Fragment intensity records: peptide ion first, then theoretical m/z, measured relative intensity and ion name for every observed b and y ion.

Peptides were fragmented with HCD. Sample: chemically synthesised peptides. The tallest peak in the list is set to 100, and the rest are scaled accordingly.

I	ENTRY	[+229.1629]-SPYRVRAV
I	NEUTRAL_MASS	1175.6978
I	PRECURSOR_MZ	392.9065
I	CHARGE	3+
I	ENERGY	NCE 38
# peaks
(118.086,7%) (y1), (189.123,3%) (y2), (300.701,2%) (y5^2),
(317.202,100%) (b1), (345.224,19%) (y3), (367.213,24%) (b4^2),
(382.232,2%) (y6^2), (414.255,4%) (b2), (416.748,6%) (b5^2),
(430.759,12%) (y7^2), (444.293,25%) (y4), (494.798,1%) (b6^2),
(530.317,1%) (b7^2), (577.318,10%) (b3), (832.488,1%) (b5),
(860.510,1%) (y7)
$$$$

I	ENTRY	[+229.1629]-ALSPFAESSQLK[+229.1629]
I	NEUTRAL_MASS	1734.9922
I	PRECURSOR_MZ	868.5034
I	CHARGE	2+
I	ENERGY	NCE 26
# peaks
(301.207,35%) (b1), (376.276,37%) (y1), (414.291,52%) (b2),
(489.360,17%) (y2), (501.323,100%) (b3), (617.418,6%) (y3),
(618.345,7%) (y9^2), (661.861,6%) (y10^2), (704.450,10%) (y4),
(718.403,1%) (y11^2), (745.445,13%) (b5), (791.482,30%) (y5),
(816.482,13%) (b6), (920.525,16%) (y6), (945.524,21%) (b7),
(991.562,15%) (y7), (1032.556,7%) (b8), (1119.588,6%) (b9),
(1138.631,7%) (y8), (1235.683,89%) (y9), (1247.647,12%) (b10),
(1322.715,44%) (y10), (1360.731,16%) (b11), (1435.799,22%) (y11)
$$$$

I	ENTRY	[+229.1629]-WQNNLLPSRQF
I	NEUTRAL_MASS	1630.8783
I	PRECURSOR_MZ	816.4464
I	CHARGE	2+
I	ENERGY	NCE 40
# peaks
(166.086,4%) (y1), (294.145,6%) (y2), (416.250,55%) (b1),
(450.246,7%) (y3), (537.278,5%) (y4), (544.308,32%) (b2),
(634.331,65%) (y5), (658.351,28%) (b3), (669.878,13%) (b9^2),
(733.907,8%) (b10^2), (747.415,17%) (y6), (772.394,100%) (b4),
(860.499,11%) (y7), (885.478,71%) (b5), (974.542,10%) (y8),
(998.562,43%) (b6), (1088.585,20%) (y9), (1216.643,26%) (y10)
$$$$

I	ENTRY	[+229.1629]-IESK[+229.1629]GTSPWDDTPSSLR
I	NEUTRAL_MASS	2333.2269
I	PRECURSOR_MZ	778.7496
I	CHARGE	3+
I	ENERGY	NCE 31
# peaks
(175.119,25%) (y1), (343.254,12%) (b1), (472.297,12%) (b2),
(537.832,12%) (b6^2), (559.329,12%) (b3), (581.348,38%) (b7^2),
(660.367,75%) (y6), (775.394,38%) (y7), (780.427,50%) (b10^2),
(837.941,100%) (b11^2), (888.460,25%) (y14^2), (931.976,12%) (y15^2),
(996.497,25%) (y16^2), (1080.565,12%) (b16^2), (1173.553,12%) (y10)
$$$$

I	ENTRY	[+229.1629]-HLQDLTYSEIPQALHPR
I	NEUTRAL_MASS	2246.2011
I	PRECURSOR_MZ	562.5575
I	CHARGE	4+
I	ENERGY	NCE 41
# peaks
(175.119,26%) (y1), (184.118,2%) (b1^2), (205.119,3%) (y3^2),
(240.660,2%) (b2^2), (272.172,35%) (y2), (304.690,19%) (b3^2),
(361.209,1%) (y6^2), (362.203,100%) (b4^2), (367.229,52%) (b1),
(409.231,16%) (y3), (409.735,21%) (y7^2), (418.745,17%) (b5^2),
(466.277,2%) (y8^2), (469.269,17%) (b6^2), (480.313,34%) (b2),
(522.315,14%) (y4), (547.286,13%) (y14^3), (550.801,2%) (b7^2),
(593.352,43%) (y5), (608.372,27%) (b3), (659.353,3%) (b15^3),
(706.370,4%) (y12^2), (721.410,28%) (y6), (723.399,59%) (b4),
(818.463,96%) (y7), (836.483,15%) (b5), (931.547,5%) (y8),
(937.530,12%) (b6), (1060.590,2%) (y9), (1100.594,2%) (b7),
(1147.622,4%) (y10), (1187.626,2%) (b8), (1316.668,2%) (b9)
$$$$

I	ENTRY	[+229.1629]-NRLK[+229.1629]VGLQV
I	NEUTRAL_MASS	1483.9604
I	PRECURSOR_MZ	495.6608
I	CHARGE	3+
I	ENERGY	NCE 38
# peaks
(118.086,48%) (y1), (246.145,35%) (y2), (250.661,48%) (b2^2),
(344.213,9%) (b1), (416.250,9%) (y4), (485.832,26%) (b4^2),
(500.314,13%) (b2), (535.366,17%) (b5^2), (563.877,83%) (b6^2),
(571.385,22%) (y8^2), (613.398,13%) (b3), (620.419,100%) (b7^2),
(684.448,39%) (b8^2), (985.661,13%) (y7)
$$$$

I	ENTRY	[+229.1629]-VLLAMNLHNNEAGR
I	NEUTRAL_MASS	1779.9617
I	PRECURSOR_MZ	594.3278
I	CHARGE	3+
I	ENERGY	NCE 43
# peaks
(175.119,21%) (y1), (232.140,6%) (y2), (303.178,28%) (y3),
(329.239,47%) (b1), (399.186,15%) (y7^2), (432.220,8%) (y4),
(442.323,69%) (b2), (546.263,21%) (y5), (555.407,76%) (b3),
(618.360,1%) (b9^2), (626.444,100%) (b4), (660.306,53%) (y6),
(757.484,29%) (b5), (797.365,24%) (y7), (871.527,28%) (b6),
(910.449,4%) (y8), (984.611,4%) (b7), (1024.492,4%) (y9),
(1155.532,2%) (y10), (1226.569,3%) (y11), (1339.654,1%) (y12)
$$$$

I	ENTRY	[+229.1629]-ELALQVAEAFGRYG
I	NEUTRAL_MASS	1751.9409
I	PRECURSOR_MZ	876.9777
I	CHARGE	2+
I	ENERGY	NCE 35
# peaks
(359.213,99%) (b1), (472.297,82%) (b2), (543.334,100%) (b3),
(656.418,48%) (b4), (670.331,46%) (y6), (757.930,33%) (b12^2),
(784.477,69%) (b5), (870.410,38%) (y8), (954.582,21%) (b7),
(969.479,23%) (y9), (1083.625,28%) (b8), (1097.537,20%) (y10),
(1210.621,21%) (y11), (1281.659,31%) (y12), (1394.743,29%) (y13)
$$$$

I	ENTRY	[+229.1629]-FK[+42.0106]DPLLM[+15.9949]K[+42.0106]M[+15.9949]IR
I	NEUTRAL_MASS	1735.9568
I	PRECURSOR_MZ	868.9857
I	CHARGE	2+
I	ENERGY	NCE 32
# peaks
(175.119,11%) (y1), (288.203,4%) (y2), (377.239,17%) (b1),
(436.758,2%) (b5^2), (547.344,14%) (b2), (605.344,1%) (y4),
(662.371,100%) (b3), (759.424,2%) (b4), (872.508,6%) (b5),
(985.592,7%) (b6), (1075.600,7%) (y8), (1132.627,1%) (b7)
$$$$

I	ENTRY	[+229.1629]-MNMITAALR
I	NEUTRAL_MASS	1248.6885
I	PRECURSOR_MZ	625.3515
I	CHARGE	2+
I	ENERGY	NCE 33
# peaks
(175.119,100%) (y1), (288.203,9%) (y2), (359.240,8%) (y3),
(361.211,33%) (b1), (430.277,9%) (y4), (475.254,15%) (b2),
(531.325,12%) (y5), (606.294,29%) (b3), (644.409,14%) (y6),
(719.378,33%) (b4), (775.449,20%) (y7), (820.426,17%) (b5),
(889.492,45%) (y8), (891.463,31%) (b6), (962.500,75%) (b7),
(1075.584,30%) (b8)
$$$$

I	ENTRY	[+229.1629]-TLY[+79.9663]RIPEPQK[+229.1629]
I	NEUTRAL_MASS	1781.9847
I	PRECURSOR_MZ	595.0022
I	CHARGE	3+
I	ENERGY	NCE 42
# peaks
(301.197,21%) (y3^2), (331.218,18%) (b1), (376.276,69%) (y1),
(422.220,28%) (b4^2), (444.302,19%) (b2), (478.762,3%) (b5^2),
(504.334,26%) (y2), (591.810,12%) (b7^2), (601.387,100%) (y3),
(670.352,5%) (y8^2), (687.332,15%) (b3), (704.365,9%) (b9^2),
(730.430,8%) (y4), (827.482,25%) (y5)
$$$$